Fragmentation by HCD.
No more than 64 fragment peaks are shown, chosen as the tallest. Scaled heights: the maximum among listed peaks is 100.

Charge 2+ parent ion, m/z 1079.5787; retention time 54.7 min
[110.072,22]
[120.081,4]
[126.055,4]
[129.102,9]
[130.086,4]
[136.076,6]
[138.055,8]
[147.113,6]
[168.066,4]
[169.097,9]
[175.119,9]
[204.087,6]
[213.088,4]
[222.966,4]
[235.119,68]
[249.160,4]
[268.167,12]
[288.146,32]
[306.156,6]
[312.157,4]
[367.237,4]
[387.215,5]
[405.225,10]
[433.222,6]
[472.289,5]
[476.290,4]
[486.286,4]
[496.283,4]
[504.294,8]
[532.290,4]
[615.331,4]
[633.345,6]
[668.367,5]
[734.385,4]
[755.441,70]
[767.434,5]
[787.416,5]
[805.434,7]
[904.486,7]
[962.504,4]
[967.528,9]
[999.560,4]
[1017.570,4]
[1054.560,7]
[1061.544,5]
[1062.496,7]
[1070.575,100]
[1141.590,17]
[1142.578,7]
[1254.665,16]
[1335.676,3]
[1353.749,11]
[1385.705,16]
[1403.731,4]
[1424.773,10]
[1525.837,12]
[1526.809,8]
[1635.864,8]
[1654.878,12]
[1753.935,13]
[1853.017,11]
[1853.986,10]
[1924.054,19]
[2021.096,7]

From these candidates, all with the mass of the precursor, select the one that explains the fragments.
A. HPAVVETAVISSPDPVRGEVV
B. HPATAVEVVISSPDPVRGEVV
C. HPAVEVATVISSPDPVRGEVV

Answer: A, HPAVVETAVISSPDPVRGEVV. Count of matched b and y ions: 24 for A, 16 for B and 20 for C.

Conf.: 99%
Assignments: {"755.441": "y7", "967.528": "y9", "1054.560": "y10", "1141.590": "y11", "1254.665": "y12", "1353.749": "y13", "1424.773": "y14", "1525.837": "y15", "1654.878": "y16", "1753.935": "y17", "1853.017": "y18", "1924.054": "y19", "962.504": "y19^2", "2021.096": "y20", "235.119": "b2", "306.156": "b3", "405.225": "b4", "504.294": "b5", "633.345": "b6", "734.385": "b7", "805.434": "b8", "904.486": "b9", "1017.570": "b10", "1403.731": "b14", "668.367": "y13-H2O^2", "288.146": "b3-H2O", "387.215": "b4-H2O", "486.286": "b5-H2O", "615.331": "b6-H2O", "787.416": "b8-H2O", "999.560": "b10-H2O", "1385.705": "b14-H2O", "1070.575": "prec-H2O^2", "169.097": "int(PA)", "213.088": "int(PD)", "268.167": "int(PAV)", "312.157": "int(DPV)", "367.237": "int(PAVV)", "110.072": "imm H"}